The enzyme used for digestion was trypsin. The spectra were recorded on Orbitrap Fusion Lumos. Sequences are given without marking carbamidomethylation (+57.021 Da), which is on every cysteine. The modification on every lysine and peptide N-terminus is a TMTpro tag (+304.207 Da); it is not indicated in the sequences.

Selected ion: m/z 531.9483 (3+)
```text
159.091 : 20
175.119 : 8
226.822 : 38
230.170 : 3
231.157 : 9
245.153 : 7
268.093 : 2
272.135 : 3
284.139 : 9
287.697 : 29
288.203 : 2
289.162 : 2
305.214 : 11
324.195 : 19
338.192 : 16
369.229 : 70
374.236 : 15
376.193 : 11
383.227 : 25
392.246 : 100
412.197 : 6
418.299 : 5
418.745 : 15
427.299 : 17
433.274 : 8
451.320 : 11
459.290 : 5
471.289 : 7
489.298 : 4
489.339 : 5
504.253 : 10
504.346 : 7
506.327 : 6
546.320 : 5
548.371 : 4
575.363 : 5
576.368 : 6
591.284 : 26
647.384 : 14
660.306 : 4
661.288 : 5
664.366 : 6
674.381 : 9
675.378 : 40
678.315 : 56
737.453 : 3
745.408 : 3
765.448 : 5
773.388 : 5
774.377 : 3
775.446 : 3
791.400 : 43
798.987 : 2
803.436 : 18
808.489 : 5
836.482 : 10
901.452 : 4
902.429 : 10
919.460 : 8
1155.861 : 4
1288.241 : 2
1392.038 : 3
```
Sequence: SPWQLSSQSNR
Reliability: confident, 99%
Molecular formula: C62[13C]7H109N19[15N]2O22 | Precursor mass error: -0.1 ppm | Explained intensity: 53% | Neutral mass: 1592.823 Da | Order not shown by the fragments: none
Peak assignments: imm. W 159.091 | y1+ 175.119 | y2-NH3+ 272.135 | int. PW 284.139 | y2+ 289.162 | cleaved tag 305.214 | y3+ 376.193 | b1+ 392.246 | int. PWQ 412.197 | b2-H2O+ 471.289 | b2+ 489.298 | y4+ 504.253 | y5+ 591.284 | a3+ 647.384 | y6-H2O+ 660.306 | y6-NH3+ 661.288 | b3+ 675.378 | y6+ 678.315 | y7-H2O+ 773.388 | y7-NH3+ 774.377 | a4+ 775.446 | y7+ 791.400 | b4+ 803.436 | y8-H2O+ 901.452 | y8-NH3+ 902.429 | y8+ 919.460